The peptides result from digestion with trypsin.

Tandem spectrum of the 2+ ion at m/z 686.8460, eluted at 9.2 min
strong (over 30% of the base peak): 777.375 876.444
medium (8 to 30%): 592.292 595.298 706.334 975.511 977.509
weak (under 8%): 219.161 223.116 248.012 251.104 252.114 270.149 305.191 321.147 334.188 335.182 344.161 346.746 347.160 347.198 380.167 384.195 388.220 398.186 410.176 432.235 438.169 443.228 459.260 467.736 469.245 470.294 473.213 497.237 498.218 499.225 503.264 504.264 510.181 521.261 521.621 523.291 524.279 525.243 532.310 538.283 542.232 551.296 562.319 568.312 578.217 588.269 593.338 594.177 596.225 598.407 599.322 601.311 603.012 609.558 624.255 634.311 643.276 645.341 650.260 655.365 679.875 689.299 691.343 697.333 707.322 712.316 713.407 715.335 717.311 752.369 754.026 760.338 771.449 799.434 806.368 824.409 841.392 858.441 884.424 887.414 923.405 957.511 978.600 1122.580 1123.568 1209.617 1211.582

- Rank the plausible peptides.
  1. YSFVVANATDSAK	99%

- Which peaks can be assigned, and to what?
  y9 = 876.444; y8 = 777.375; y10 = 975.511; y7 = 706.334; y6 = 592.292; y5 = 521.261; a4 = 469.245; y9-H2O = 858.441; b3-H2O = 380.167; b2 = 251.104; b4 = 497.237; y11 = 1122.580; y10-H2O = 957.511; y8-NH3 = 760.338; y12 = 1209.617; y7-NH3 = 689.299

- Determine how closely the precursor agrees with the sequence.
  A theoretical m/z of 686.8408 puts the error at +7.6 ppm.

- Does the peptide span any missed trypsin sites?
  Count: 0.

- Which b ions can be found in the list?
  b2 and b4.

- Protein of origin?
  Haloacid dehalogenase-like hydrolase, putative (HAD2, A0A0Z0B0Q7), residues 248 to 260.